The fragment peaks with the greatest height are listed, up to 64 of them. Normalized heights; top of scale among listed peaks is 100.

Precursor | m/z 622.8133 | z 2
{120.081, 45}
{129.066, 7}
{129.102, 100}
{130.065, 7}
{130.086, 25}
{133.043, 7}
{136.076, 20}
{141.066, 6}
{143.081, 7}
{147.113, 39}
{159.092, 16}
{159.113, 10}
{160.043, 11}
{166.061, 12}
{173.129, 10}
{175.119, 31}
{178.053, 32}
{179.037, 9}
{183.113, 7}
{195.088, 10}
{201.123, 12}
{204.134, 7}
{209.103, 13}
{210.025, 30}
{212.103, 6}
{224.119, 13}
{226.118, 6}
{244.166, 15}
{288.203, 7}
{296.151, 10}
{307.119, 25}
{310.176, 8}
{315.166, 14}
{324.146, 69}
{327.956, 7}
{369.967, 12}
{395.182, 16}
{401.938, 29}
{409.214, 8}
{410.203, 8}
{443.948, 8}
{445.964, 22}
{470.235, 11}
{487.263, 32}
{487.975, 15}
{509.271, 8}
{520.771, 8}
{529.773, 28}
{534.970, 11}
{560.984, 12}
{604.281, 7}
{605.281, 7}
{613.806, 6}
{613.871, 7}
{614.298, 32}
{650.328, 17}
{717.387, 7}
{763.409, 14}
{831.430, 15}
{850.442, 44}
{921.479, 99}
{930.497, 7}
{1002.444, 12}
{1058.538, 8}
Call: WHASLYPASGR
Reliability: 99%
Runners-up: none close
Calculated mass: 1243.6098 Da; Precursor mass error: +1.8 ppm; Matched intensity: 40%; Bonds covered: 7 of 10; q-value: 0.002; From protein: Eukaryotic translation initiation factor 4E transporter (EIF4ENIF1, Q9NRA8); Species: Homo sapiens; Residues the ladder does not order: P7-G10
Peak assignments: 136.076: immonium Y, 159.092: immonium W, 175.119: y1, 296.151: a2, 324.146: b2, 395.182: b3, 470.235: y5-NH3, 487.263: y5, 520.771: y10-H2O++, 529.773: y10++, 613.806: precursor-H2O++, 614.298: precursor-NH3++, 650.328: y6, 763.409: y7, 850.442: y8, 921.479: y9, 1058.538: y10

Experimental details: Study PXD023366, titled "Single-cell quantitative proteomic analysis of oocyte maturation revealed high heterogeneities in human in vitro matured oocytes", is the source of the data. The sample is from Homo sapiens. Conditions of this sample: material: oocyte (single cell); time: metaphase II; treatment: in vivo maturation. Protein digestion was performed with trypsin. The peptide ions were fragmented by HCD; the mass spectrometer was Q Exactive HF.